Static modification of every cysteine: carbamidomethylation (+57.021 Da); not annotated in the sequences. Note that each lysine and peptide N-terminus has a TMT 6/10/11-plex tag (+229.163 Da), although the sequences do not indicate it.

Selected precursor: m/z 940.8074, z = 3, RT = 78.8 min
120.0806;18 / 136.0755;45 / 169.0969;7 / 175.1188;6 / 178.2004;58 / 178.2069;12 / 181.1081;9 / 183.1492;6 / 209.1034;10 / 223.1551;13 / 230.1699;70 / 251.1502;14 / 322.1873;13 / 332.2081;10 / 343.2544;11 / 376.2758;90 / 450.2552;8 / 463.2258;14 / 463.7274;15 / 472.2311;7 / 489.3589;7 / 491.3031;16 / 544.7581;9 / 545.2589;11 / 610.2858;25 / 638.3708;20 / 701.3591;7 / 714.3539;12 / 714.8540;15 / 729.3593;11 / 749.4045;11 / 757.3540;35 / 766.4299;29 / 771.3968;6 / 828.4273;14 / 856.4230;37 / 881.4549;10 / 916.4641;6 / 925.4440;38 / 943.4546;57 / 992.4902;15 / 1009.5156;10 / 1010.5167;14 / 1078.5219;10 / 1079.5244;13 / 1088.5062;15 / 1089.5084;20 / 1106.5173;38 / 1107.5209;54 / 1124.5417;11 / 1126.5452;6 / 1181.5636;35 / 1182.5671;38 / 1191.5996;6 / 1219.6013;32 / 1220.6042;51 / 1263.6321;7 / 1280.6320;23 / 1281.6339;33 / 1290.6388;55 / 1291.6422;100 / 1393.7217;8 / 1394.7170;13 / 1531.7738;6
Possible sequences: {"GYCFVSYLAHLVGDQDQFDK": "99%"}
Modifications: only the fixed ones
Calculated monoisotopic mass: 2819.3994 Da
Precursor error: +0.3 ppm
Cleavages seen: 18 of 19
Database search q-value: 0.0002
From protein: Aminopeptidase B (Rnpep, Q8VCT3)
Position in protein: 417-436
Species: Mus musculus
Explained peaks: 120.0806 is immonium F, 136.0755 is immonium Y, 181.1081 is int AH-28, 209.1034 is int AH, 223.1551 is int HL-28, 230.1699 is whole tag, 251.1502 is int HL, 322.1873 is int LAH, 376.2758 is y1, 450.2552 is b2, 491.3031 is y2, 610.2858 is b3, 638.3708 is y3, 714.3539 is b10^2, 714.8540 is b10^2+i, 729.3593 is a4, 749.4045 is y4-17, 757.3540 is b4, 766.4299 is y4, 828.4273 is a5, 856.4230 is b5, 881.4549 is y5, 925.4440 is b6-18, 943.4546 is b6, 992.4902 is y6-17, 1009.5156 is y6, 1078.5219 is a7, 1079.5244 is a7+i, 1088.5062 is b7-18, 1089.5084 is b7-18+i, 1106.5173 is b7, 1107.5209 is y7-17, 1124.5417 is y7, 1181.5636 is y8, 1182.5671 is y8+i, 1191.5996 is a8, 1219.6013 is b8, 1280.6320 is y9, 1281.6339 is y9+i, 1290.6388 is b9, 1393.7217 is y10, 1394.7170 is y10+i

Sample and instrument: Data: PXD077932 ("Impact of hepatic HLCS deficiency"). Taxon: Mus musculus. Recorded for this sample: run type: fraction series; material: liver; genotype: Hlcs floxed; time: 24 h fasted; tmt mix: eGFP-injected control and iCre-injected Hlcs liver knockout; fraction: 12. The proteins were cleaved with trypsin. Instrument used: Orbitrap Fusion Lumos. Fragmentation used: HCD.